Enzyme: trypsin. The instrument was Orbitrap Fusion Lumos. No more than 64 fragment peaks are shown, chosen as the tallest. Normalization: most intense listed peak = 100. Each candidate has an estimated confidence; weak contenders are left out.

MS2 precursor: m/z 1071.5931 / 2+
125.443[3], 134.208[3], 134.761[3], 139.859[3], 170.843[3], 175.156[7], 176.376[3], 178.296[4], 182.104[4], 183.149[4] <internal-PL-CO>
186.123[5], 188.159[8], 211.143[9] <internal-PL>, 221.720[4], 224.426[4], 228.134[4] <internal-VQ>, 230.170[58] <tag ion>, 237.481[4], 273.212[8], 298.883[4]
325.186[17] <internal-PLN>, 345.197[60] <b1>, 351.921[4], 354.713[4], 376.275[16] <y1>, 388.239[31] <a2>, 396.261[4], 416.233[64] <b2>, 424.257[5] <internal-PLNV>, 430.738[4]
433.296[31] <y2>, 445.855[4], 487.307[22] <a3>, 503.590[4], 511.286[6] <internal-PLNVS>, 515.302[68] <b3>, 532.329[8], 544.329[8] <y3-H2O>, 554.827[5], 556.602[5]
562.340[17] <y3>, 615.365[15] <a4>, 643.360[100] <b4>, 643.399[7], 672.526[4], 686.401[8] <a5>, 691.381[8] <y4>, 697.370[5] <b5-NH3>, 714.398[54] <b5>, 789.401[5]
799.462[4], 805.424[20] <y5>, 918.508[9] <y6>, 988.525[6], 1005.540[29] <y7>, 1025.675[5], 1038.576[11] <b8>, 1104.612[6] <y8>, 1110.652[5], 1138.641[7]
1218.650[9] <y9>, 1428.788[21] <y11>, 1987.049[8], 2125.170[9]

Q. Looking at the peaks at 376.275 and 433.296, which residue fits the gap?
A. Gap 57.021: glycine (G), residue mass 57.021.

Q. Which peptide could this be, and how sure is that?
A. {"(+229.16)-DAVQAPLNVSLNEEGK(+229.16)": "99%"}

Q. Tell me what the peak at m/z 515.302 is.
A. The ion at m/z 515.302 is b3, corresponding to the first 3 residues (DAV), charge 1+.

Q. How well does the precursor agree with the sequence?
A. Against the calculated m/z of 1071.5940, the error is -0.8 ppm.

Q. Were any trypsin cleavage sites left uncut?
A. None were missed.